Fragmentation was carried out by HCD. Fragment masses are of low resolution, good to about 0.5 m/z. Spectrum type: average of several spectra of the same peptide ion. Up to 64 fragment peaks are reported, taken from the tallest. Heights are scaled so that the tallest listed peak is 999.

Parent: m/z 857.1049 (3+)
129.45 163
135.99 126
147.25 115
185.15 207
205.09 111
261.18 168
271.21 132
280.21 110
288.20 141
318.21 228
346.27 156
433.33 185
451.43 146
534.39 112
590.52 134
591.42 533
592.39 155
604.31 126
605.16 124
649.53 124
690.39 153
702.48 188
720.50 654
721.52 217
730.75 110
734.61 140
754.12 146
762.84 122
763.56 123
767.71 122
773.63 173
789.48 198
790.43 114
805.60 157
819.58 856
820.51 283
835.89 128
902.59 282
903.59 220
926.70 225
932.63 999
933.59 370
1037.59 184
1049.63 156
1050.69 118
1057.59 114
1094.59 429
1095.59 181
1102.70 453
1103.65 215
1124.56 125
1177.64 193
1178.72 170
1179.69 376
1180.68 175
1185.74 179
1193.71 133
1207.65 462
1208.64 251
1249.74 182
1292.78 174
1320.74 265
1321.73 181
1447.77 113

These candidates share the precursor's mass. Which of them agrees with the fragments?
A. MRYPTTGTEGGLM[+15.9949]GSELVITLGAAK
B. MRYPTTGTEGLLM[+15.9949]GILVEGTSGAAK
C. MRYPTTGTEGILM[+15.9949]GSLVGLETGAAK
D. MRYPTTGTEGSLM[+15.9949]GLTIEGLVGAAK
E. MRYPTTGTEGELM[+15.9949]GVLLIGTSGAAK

The answer is B, MRYPTTGTEGLLM[+15.9949]GILVEGTSGAAK. Matches among the b and y ions: 9 for A, 20 for B, 14 for C, 9 for D and 12 for E.

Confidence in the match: secure, 99%
Matched peaks: 147.25 -> y1, 271.21 -> b2-NH3 or y3-H2O, 288.20 -> b2, 346.27 -> y4, 433.33 -> y5, 451.43 -> b3, 534.39 -> y6, 591.42 -> y7, 592.39 -> y7 13C, 604.31 -> b11^2, 649.53 -> b5, 702.48 -> y8-H2O, 720.50 -> y8, 721.52 -> y8 13C, 734.61 -> b13^2, 754.12 -> b14-H2O^2, 762.84 -> b14^2, 789.48 -> b7-H2O, 819.58 -> y9 or b15^2, 932.63 -> y10, 933.59 -> y10 13C, 1037.59 -> b9, 1094.59 -> b10, 1095.59 -> b10 13C, 1102.70 -> y12, 1103.65 -> y12 13C, 1179.69 -> a11, 1207.65 -> b11, 1208.64 -> b11 13C, 1249.74 -> y13, 1320.74 -> b12, 1321.73 -> b12 13C